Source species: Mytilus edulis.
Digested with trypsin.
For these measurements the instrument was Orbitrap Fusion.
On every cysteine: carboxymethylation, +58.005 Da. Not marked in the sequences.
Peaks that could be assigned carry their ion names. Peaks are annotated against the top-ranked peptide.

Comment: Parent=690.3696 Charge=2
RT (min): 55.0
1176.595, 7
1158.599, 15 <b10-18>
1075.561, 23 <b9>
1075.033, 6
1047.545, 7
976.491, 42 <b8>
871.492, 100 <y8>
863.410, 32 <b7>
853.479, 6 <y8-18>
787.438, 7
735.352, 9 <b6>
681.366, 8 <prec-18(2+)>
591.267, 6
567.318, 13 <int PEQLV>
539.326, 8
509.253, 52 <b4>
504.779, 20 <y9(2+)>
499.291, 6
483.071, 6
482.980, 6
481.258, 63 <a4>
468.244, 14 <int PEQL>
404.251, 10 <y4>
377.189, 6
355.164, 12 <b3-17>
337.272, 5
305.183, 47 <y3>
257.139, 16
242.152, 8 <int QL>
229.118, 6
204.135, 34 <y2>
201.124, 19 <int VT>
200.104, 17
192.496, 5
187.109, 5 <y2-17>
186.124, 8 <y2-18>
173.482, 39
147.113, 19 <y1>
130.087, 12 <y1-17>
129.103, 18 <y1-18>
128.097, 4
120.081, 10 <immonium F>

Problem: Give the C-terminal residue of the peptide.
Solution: Lysine, written K.

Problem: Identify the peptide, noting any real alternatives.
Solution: (-17.03)-QLFHPEQLVTGK (confidence 99%)

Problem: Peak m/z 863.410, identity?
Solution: m/z 863.410 is b7: the first 7 residues (QLFHPEQ), charge 1+.

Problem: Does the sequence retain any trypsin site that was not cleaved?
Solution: No.

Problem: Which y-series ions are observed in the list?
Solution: y1, y2, y3, y4, y8 and y9.

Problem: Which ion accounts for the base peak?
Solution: m/z 871.492 is labelled y8, which refers to the last 8 residues (PEQLVTGK), charge 1+.